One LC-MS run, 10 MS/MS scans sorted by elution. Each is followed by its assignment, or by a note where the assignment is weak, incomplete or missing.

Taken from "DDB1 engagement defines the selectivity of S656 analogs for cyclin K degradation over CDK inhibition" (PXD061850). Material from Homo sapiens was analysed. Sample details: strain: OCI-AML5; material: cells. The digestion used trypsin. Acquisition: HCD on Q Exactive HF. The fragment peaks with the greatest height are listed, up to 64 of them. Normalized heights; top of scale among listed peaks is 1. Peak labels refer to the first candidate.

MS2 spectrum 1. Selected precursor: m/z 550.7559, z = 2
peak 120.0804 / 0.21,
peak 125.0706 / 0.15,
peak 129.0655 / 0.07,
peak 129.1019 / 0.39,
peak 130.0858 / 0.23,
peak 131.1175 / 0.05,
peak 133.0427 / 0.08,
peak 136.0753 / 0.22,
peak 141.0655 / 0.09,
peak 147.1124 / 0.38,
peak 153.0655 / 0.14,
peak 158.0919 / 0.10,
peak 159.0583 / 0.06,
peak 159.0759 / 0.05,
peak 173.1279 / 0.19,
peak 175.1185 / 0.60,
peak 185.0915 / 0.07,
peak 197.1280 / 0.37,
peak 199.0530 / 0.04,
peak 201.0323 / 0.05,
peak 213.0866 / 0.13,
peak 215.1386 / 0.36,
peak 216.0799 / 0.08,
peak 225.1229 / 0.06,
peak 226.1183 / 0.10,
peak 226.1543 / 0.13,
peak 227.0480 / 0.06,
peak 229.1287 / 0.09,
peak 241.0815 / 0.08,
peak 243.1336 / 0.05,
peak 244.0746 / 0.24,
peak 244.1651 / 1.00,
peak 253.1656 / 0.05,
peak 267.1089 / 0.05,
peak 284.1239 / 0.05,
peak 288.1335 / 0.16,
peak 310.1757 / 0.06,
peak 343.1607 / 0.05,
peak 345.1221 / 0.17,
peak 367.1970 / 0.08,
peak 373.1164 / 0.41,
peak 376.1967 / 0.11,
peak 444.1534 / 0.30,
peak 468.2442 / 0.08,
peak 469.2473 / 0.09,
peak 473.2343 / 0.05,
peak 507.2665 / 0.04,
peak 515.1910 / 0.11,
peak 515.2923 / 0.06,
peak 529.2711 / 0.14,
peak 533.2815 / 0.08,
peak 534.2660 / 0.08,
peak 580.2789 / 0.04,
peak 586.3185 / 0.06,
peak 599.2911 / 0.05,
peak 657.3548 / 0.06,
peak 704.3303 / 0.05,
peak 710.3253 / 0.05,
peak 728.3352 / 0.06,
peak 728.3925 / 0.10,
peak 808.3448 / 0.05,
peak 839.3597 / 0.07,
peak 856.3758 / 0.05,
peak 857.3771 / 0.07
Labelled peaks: 147.1124: y1 +K, 244.1651: y2 +P, 473.2343: y4 +ND, 586.3185: y5 +L, 657.3548: y6 +A, 728.3925: y7 +A, 244.0746: b2 +[Delta:H(2)C(2)]-C[Carbamidomethyl]G, 373.1164: b3 +E, 444.1534: b4 +A, 515.1910: b5 +A, 129.1019: y1-18, 130.0858: y1-17, 226.1543: y2-18, 159.0583: a1, 216.0799: a2, 345.1221: a3, 343.1607: internal LND, 133.0427: imm C(cam)
Assignment: [Delta:H(2)C(2)]-C[Carbamidomethyl]GEAALNDPK
Probability: 90%

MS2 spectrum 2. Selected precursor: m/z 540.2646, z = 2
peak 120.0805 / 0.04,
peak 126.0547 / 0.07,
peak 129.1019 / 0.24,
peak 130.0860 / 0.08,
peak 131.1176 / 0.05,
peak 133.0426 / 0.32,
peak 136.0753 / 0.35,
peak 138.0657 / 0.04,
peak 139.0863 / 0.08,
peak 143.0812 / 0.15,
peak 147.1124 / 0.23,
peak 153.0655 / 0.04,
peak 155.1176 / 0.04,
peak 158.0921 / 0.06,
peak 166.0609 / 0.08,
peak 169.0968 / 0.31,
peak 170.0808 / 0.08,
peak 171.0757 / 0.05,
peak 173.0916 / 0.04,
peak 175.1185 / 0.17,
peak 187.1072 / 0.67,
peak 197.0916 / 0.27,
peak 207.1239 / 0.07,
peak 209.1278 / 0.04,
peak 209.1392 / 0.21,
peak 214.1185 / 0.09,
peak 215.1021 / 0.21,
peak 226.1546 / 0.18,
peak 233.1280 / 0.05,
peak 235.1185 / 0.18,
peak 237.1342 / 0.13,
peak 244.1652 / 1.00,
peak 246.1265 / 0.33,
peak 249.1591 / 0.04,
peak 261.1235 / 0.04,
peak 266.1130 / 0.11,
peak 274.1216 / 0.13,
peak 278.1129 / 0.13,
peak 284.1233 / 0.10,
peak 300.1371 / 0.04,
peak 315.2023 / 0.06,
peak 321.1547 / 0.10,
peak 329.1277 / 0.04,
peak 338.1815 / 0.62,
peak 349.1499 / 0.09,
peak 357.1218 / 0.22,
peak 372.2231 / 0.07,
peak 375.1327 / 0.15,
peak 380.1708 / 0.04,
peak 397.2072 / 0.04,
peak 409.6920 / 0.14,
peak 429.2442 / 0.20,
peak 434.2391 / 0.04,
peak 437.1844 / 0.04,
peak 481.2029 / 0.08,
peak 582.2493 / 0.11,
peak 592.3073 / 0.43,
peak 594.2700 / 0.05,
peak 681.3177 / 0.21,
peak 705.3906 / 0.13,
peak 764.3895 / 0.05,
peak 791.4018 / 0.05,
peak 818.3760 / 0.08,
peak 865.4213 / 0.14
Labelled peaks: 147.1124: y1 +K, 244.1652: y2 +P, 315.2023: y3 +A, 372.2231: y4 +G, 429.2442: y5 +G, 592.3073: y6 +Y, 705.3906: y7 +I, 865.4213: y8 +C[Carbamidomethyl], 215.1021: b2 +[Delta:H(2)C(2)]-ST, 375.1327: b3 +C[Carbamidomethyl], 129.1019: y1-18, 130.0860: y1-17, 226.1546: y2-18, 197.0916: b2-18, 357.1218: b3-18, 187.1072: a2, 169.0968: internal AP, 246.1265: internal C[Carbamidomethyl]I-28, 274.1216: internal C[Carbamidomethyl]I, 278.1129: internal YGG, 349.1499: internal YGGA, 437.1844: internal C[Carbamidomethyl]IY, 133.0426: imm C(cam), 136.0753: imm Y
Assignment: [Delta:H(2)C(2)]-STC[Carbamidomethyl]IYGGAPK
Probability: 85%

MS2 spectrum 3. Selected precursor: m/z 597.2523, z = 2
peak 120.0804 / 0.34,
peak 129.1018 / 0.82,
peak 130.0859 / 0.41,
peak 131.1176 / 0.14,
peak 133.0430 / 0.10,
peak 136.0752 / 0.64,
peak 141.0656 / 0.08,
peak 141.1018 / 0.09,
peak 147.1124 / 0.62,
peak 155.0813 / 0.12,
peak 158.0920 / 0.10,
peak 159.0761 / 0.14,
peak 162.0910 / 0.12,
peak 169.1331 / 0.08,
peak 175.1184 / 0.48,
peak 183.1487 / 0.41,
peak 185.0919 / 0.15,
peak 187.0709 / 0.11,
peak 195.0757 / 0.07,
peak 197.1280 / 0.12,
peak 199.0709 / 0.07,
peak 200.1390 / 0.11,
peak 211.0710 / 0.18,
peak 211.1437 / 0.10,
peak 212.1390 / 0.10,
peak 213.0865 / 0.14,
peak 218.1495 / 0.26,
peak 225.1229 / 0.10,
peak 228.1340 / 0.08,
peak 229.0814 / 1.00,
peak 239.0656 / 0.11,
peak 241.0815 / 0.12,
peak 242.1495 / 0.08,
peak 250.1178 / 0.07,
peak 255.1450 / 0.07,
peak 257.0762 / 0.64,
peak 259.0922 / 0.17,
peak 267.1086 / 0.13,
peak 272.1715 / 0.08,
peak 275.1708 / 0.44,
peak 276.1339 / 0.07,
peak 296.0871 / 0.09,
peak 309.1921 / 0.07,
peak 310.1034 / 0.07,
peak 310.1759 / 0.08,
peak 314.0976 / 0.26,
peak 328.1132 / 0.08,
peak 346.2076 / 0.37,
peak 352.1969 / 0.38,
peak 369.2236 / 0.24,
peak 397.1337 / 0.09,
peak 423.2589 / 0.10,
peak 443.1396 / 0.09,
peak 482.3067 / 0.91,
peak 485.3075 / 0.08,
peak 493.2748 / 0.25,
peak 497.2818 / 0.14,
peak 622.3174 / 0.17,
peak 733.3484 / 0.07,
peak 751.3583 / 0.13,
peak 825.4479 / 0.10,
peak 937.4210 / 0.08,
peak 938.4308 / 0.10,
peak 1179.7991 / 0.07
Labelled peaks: 147.1124: y1 +K, 218.1495: y2 +A, 275.1708: y3 +G, 346.2076: y4 +A, 493.2748: y5 +F, 622.3174: y6 +E, 751.3583: y7 +E, 937.4210: y9 +GE, 257.0762: b2 +[Delta:H(2)C(2)]-DD, 314.0976: b3 +G, 443.1396: b4 +E, 129.1018: y1-18, 130.0859: y1-17, 200.1390: y2-18, 733.3484: y7-18, 239.0656: b2-18, 296.0871: b3-18, 229.0814: a2, 159.0761: internal GE-28, 187.0709: internal GE, 241.0815: internal EE-18, 259.0922: internal EE, 276.1339: internal FAG, 120.0804: imm F
Assignment: [Delta:H(2)C(2)]-DDGEEEFAGAK
Probability: 85%

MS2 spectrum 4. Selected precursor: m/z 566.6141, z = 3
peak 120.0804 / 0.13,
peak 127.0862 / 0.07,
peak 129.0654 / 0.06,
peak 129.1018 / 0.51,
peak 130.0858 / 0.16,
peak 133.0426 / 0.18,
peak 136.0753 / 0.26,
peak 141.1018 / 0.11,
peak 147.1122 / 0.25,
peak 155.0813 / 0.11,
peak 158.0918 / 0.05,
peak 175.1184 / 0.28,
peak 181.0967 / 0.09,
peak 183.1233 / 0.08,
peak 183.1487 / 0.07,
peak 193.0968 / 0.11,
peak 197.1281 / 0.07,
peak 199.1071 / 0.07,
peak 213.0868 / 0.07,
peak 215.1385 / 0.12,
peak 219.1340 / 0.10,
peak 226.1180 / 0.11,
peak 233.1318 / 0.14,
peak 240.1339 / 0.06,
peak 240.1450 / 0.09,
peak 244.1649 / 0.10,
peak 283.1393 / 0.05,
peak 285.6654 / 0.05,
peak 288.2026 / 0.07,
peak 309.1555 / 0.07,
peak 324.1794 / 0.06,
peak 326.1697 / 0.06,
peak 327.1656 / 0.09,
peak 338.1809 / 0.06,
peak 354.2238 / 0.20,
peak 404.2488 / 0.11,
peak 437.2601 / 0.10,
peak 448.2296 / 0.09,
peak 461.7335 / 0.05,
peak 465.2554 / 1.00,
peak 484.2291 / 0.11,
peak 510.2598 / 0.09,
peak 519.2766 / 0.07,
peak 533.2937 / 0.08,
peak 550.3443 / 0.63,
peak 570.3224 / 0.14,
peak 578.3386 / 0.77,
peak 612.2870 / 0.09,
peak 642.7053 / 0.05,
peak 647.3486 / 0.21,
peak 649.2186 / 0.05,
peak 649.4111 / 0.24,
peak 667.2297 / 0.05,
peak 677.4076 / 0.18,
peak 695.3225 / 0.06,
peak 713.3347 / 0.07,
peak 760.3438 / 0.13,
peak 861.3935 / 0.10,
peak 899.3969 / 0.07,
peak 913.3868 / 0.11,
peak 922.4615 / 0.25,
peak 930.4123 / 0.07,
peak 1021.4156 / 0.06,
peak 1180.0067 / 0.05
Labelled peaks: 147.1122: y1 +K, 244.1649: y2 +P, 570.3224: y6, 285.6654: y6^2, 183.1233: b1 +[Delta:H(2)C(2)]-R, 484.2291: b3 +WD, 612.2870: b4 +Q, 713.3347: b5 +T, 899.3969: b7 +AD, 129.1018: y1-18, 130.0858: y1-17, 695.3225: b5-18
Assignment: [Delta:H(2)C(2)]-RWDQTADQTPGATPK
Probability: 35%

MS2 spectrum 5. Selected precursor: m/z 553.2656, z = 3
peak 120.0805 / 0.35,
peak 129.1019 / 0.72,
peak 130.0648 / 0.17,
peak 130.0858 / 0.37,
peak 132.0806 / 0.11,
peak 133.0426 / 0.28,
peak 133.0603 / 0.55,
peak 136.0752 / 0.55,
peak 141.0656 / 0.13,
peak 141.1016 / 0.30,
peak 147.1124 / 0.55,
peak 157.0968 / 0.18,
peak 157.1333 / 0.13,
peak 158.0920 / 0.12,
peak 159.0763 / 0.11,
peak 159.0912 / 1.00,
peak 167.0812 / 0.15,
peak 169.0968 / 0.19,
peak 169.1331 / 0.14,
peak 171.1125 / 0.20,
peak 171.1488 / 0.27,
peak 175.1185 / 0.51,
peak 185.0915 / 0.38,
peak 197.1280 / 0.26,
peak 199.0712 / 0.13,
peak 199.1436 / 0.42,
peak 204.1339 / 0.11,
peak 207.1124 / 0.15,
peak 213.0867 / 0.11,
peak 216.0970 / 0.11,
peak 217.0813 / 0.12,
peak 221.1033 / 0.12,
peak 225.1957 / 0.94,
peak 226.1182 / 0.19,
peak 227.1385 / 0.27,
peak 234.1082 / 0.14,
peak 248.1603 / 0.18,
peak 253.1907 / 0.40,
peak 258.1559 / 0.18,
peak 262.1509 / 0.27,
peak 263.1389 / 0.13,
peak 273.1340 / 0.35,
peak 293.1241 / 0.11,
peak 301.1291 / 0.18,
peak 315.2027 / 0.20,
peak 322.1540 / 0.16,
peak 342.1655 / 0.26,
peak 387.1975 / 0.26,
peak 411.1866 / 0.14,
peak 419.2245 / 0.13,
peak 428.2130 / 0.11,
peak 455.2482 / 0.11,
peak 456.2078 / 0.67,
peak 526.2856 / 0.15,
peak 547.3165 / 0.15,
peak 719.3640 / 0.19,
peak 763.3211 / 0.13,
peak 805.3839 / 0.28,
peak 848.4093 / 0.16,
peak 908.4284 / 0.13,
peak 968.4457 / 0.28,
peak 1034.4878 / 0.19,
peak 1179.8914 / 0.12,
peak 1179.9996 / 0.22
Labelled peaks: 147.1124: y1 +K, 248.1603: y2 +T, 419.2245: y4 +GN, 547.3165: y5 +K, 719.3640: y7 +GD, 848.4093: y8 +E, 1034.4878: y9 +W, 227.1385: b2 +[Delta:H(2)C(2)]-LS, 342.1655: b3 +D, 456.2078: b4 +N, 129.1019: y1-18, 130.0858: y1-17, 199.1436: a2, 428.2130: a4, 159.0912: imm W
Assignment: [Delta:H(2)C(2)]-LSDNPAWEGDKGNTK
Probability: 90%

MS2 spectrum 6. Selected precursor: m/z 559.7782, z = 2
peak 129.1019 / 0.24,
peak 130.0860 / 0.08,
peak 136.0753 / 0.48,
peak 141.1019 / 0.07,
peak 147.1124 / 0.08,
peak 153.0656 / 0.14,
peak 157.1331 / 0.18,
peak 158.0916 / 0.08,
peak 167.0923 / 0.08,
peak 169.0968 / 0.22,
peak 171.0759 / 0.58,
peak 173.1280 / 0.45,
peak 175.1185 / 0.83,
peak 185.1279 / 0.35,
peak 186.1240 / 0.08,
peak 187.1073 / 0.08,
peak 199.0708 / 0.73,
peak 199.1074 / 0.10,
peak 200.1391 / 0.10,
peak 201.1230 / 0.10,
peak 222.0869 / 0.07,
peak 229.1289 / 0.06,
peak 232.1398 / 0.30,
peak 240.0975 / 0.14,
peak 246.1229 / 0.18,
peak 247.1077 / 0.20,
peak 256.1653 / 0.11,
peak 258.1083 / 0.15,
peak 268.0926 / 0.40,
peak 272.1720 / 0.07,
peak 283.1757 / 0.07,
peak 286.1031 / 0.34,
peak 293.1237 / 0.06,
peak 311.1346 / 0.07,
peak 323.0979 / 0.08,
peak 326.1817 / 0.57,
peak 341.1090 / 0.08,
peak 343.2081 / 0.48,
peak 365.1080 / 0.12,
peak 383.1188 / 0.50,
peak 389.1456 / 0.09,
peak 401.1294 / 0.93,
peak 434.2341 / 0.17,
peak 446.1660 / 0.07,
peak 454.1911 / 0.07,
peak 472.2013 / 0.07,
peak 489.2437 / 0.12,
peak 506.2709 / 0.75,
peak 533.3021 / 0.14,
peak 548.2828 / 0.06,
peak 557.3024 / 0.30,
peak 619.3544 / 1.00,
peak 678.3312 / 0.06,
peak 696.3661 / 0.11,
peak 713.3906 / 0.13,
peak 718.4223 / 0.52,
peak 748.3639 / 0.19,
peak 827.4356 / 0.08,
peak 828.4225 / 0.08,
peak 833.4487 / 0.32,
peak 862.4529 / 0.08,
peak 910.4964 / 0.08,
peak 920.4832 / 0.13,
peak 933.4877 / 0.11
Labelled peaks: 175.1185: y1 +R, 343.2081: y3 +PA, 506.2709: y4 +Y, 619.3544: y5 +I, 718.4223: y6 +V, 833.4487: y7 +D, 920.4832: y8 +S, 199.0708: b2 +[Delta:H(2)C(2)]-DG, 286.1031: b3 +S, 401.1294: b4 +D, 158.0916: y1-17, 229.1289: y2-17, 326.1817: y3-17, 489.2437: y4-17, 268.0926: b3-18, 383.1188: b4-18, 171.0759: a2, 258.1083: a3, 141.1019: internal PA-28, 169.0968: internal PA, 136.0753: imm Y
Assignment: [Delta:H(2)C(2)]-DGSDVIYPAR
Probability: 90%

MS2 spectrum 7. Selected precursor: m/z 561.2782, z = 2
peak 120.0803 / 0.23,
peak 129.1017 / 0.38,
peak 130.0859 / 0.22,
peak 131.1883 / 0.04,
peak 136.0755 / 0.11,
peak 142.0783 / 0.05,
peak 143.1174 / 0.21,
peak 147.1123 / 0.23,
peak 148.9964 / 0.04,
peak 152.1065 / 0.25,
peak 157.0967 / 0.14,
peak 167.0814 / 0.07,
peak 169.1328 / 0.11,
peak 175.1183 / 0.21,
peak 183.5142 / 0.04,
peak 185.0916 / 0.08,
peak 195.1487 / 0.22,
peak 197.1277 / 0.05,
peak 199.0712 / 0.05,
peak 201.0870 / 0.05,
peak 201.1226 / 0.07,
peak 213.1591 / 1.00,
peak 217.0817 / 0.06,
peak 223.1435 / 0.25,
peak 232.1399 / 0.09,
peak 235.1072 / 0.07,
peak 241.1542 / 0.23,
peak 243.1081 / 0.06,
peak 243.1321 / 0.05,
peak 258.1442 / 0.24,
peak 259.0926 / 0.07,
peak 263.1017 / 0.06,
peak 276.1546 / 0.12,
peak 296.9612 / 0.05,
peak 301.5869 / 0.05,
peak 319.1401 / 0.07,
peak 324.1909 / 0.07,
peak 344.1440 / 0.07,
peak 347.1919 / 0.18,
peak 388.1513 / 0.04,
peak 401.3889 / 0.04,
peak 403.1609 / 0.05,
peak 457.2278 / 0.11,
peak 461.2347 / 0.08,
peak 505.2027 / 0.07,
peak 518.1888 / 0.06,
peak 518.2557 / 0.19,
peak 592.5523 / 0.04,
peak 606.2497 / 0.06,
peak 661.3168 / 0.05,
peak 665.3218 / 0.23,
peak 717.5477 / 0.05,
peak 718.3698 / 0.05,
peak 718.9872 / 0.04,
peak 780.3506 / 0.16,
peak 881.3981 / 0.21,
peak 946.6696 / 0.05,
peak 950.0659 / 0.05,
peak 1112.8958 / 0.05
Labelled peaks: 147.1123: y1 +K, 276.1546: y2 +E, 347.1919: y3 +A, 461.2347: y4 +N, 518.2557: y5 +G, 665.3218: y6 +F, 780.3506: y7 +D, 881.3981: y8 +T, 241.1542: b2 +[Delta:H(2)C(2)]-LT, 457.2278: b4 +TD, 661.3168: b6 +FG, 129.1017: y1-18, 130.0859: y1-17, 258.1442: y2-18, 223.1435: b2-18, 324.1909: b3-18, 213.1591: a2, 199.0712: internal TD-18, 201.0870: internal AE, 217.0817: internal TD, 235.1072: internal DF-28, 243.1081: internal GNA, 263.1017: internal DF, 319.1401: internal FGN, 120.0803: imm F
Assignment: [Delta:H(2)C(2)]-LTTDFGNAEK
Probability: 85%

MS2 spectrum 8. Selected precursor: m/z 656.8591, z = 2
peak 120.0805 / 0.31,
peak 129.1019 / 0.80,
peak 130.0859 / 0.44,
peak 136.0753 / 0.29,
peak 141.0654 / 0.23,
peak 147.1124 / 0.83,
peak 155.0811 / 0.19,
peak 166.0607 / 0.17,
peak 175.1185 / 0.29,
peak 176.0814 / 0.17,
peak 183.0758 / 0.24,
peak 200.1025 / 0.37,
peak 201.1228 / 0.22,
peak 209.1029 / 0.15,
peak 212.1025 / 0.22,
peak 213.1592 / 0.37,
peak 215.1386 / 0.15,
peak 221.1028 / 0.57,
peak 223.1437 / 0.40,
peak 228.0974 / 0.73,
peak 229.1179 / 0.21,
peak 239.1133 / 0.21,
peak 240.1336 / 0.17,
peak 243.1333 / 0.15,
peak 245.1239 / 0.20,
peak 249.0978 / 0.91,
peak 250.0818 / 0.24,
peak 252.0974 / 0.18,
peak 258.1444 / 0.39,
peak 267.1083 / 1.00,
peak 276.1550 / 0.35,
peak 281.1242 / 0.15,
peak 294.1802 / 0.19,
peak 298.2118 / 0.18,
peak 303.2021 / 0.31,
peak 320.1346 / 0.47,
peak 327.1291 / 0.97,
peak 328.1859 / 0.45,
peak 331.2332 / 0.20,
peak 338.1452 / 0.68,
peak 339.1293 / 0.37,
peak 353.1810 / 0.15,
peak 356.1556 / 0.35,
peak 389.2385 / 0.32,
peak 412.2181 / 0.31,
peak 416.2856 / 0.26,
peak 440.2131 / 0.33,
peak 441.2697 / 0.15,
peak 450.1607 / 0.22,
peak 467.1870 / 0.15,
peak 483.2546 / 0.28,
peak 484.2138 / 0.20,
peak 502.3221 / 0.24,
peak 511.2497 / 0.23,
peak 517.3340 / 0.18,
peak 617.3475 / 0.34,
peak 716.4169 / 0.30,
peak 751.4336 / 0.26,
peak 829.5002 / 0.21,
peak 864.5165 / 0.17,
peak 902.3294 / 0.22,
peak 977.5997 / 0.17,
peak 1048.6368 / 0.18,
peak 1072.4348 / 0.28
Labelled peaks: 147.1124: y1 +K, 276.1550: y2 +E, 389.2385: y3 +I, 502.3221: y4 +I, 617.3475: y5 +D, 716.4169: y6 +V, 829.5002: y7 +L, 228.0974: b2 +[Delta:H(2)C(2)]-SN, 356.1556: b3 +Q, 484.2138: b4 +Q, 129.1019: y1-18, 130.0859: y1-17, 258.1444: y2-18, 338.1452: b3-18, 339.1293: b3-17, 467.1870: b4-17, 200.1025: a2, 328.1859: internal LVD, 441.2697: internal LVDI
Assignment: [Delta:H(2)C(2)]-SNQQLVDIIEK
Probability: 75%

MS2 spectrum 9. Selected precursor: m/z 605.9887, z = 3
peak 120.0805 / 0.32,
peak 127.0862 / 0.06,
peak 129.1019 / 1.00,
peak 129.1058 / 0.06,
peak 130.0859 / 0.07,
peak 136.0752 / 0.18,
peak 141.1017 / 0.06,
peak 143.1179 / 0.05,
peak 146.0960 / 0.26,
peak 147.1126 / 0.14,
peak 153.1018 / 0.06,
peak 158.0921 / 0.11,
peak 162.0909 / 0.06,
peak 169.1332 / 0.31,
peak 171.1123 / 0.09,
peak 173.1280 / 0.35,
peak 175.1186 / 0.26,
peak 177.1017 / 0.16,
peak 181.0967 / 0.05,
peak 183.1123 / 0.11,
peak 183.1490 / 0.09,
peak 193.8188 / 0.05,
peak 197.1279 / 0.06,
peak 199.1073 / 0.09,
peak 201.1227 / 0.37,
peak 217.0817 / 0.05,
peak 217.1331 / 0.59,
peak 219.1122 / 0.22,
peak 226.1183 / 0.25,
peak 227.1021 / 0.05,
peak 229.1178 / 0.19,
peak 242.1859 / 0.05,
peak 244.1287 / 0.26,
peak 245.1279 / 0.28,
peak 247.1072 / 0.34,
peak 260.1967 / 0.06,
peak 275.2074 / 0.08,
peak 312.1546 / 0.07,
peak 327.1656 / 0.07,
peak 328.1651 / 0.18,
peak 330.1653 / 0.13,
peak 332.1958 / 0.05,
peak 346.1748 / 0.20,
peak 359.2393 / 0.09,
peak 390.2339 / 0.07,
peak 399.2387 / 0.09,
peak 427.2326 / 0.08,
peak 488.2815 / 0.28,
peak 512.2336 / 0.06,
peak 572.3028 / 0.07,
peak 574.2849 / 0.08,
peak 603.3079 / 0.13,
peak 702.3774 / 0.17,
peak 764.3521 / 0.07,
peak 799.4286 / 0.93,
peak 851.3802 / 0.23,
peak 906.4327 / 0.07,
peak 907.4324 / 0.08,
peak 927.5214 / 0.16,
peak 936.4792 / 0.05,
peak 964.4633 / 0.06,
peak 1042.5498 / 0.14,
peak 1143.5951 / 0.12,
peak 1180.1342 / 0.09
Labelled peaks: 175.1186: y1 +R, 359.2393: y3 +AL, 488.2815: y4 +E, 603.3079: y5 +D, 702.3774: y6 +V, 799.4286: y7 +P, 927.5214: y8 +K, 1042.5498: y9 +D, 1143.5951: y10 +T, 572.3028: y10^2, 245.1279: b2 +[Delta:H(2)C(2)]-FA, 346.1748: b3 +T, 574.2849: b5 +VE, 158.0921: y1-17, 328.1651: b3-18, 427.2326: b4-18, 146.0960: a1, 217.1331: a2, 169.1332: internal PV-28, 173.1280: internal TV-28, 183.1123: internal TV-18, 197.1279: internal PV, 201.1227: internal TV, 217.0817: internal TD, 229.1178: internal VE, 244.1287: internal DK, 312.1546: internal PVD, 330.1653: internal TVE, 512.2336: internal PVDEA, 120.0805: imm F
Assignment: [Delta:H(2)C(2)]-FATVEVTDKPVDEALR
Probability: 85%

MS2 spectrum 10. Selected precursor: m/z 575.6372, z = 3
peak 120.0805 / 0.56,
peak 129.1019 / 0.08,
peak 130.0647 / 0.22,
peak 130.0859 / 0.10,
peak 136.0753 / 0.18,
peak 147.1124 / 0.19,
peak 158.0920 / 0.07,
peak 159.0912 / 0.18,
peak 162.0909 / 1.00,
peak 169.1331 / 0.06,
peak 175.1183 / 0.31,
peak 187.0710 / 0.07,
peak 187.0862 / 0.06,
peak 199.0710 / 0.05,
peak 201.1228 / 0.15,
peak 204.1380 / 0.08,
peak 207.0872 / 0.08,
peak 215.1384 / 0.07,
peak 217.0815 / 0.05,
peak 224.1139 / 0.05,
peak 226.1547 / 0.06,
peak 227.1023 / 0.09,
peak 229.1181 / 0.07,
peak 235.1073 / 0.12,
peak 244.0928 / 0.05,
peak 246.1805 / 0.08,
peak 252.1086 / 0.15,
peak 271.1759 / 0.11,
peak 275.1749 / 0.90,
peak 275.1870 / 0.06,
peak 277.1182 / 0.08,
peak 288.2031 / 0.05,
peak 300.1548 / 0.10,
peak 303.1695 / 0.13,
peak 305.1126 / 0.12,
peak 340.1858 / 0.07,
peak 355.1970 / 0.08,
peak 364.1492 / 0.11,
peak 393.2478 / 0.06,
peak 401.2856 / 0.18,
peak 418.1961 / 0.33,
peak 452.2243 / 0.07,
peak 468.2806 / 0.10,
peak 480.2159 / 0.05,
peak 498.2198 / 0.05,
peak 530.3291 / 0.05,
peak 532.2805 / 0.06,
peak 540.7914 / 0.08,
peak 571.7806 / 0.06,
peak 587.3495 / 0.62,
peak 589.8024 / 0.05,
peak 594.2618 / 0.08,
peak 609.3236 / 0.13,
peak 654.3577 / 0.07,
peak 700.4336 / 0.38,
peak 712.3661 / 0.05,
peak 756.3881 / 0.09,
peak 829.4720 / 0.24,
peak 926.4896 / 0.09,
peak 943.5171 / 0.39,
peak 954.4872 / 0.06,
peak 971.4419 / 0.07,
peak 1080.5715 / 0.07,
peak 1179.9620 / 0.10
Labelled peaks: 175.1183: y1 +R, 288.2031: y2 +I, 401.2856: y3 +L, 530.3291: y4 +E, 587.3495: y5 +G, 700.4336: y6 +I, 829.4720: y7 +E, 943.5171: y8 +N, 1080.5715: y9 +H, 540.7914: y9^2, 654.3577: y11^2 +LN, 303.1695: b2 +[Delta:H(2)C(2)]-LY, 418.1961: b3 +D, 158.0920: y1-17, 271.1759: y2-17, 926.4896: y8-17, 532.2805: y9-17^2, 275.1749: a2, 187.0710: internal GE, 201.1228: internal DL-28, 224.1139: internal NH-28, 229.1181: internal DL, 244.0928: internal NE, 252.1086: internal NH, 300.1548: internal EIG, 480.2159: internal DLNH, 136.0753: imm Y
Assignment: [Delta:H(2)C(2)]-LYDLNHNEIGELIR
Probability: 85%